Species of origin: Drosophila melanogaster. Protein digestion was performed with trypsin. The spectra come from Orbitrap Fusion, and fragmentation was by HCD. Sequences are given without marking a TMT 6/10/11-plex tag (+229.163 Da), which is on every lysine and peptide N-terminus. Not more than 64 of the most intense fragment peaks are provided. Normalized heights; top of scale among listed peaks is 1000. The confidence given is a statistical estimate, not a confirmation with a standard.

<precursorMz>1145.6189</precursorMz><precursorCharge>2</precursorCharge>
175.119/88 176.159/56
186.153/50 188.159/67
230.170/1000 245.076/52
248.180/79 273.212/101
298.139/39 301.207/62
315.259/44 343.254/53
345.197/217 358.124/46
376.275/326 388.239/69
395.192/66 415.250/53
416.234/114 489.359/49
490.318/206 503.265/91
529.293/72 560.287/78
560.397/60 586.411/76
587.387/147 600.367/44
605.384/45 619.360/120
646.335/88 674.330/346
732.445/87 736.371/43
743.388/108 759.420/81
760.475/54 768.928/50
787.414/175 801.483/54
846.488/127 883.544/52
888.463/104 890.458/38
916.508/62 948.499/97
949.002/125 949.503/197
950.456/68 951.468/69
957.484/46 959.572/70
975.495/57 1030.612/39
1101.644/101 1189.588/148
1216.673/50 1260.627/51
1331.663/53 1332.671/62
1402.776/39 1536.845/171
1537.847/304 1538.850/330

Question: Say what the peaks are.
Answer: 376.275 y1 | 490.318 y2 | 619.360 y3 | 732.445 y4 | 846.488 y5 | 959.572 y6 | 1030.612 y7 | 1101.644 y8 | 1216.673 y9 | 1402.776 y11 | 345.197 b1 | 416.234 b2 | 503.265 b3 | 560.287 b4 | 674.330 b5 | 787.414 b6 | 888.463 b7 | 975.495 b8 | 1189.588 b10 | 1260.627 b11 | 1331.663 b12 | 957.484 b8-H2O | 388.239 a2 | 646.335 a5 | 759.420 a6 | 230.170 tag ion | 1332.671 b12 isotope

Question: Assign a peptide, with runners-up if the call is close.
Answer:
1. DASGNITSVDAALNLENK: 99%